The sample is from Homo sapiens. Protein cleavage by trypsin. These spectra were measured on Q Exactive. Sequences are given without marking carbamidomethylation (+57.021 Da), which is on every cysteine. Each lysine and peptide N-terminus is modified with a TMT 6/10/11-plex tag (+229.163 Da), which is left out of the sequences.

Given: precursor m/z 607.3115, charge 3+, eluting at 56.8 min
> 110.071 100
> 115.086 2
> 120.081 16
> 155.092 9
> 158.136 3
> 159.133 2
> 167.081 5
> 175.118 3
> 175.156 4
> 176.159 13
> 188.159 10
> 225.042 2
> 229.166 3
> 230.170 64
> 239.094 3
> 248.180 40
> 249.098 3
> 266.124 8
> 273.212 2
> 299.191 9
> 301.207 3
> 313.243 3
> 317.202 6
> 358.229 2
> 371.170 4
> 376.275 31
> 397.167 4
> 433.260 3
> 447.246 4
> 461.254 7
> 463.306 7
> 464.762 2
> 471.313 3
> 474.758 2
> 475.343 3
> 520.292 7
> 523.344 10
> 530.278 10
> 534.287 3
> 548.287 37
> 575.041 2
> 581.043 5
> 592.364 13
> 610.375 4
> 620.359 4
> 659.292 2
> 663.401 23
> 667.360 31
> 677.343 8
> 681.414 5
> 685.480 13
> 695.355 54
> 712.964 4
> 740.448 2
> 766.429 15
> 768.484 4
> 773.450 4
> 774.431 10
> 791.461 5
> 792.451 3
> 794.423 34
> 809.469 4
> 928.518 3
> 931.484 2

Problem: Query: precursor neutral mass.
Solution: First m/z − 1.00728, then × 3: 1818.913 Da.

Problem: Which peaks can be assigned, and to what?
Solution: y1 at 376.275, y2 at 523.344, b1 at 317.202, b3 at 461.254, b4 at 548.287, b5 at 695.355, b6 at 794.423, b7 at 931.484, b8^2 at 530.278, y3-98 at 592.364, y4-98 at 663.401, y5-98 at 791.461, y6-98 at 928.518, y6-98^2 at 464.762, b5-18 at 677.343, a3 at 433.260, a4 at 520.292, a5 at 667.360, a6 at 766.429, internal HQ at 266.124, immonium H at 110.071, immonium F at 120.081, intact tag at 230.170

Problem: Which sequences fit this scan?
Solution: {"SGSSFVHQAS(ph)FK": "99%"}

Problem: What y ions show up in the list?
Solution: y1 and y2.

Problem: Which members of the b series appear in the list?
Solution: b1, b3, b4, b5, b6, b7 and b8.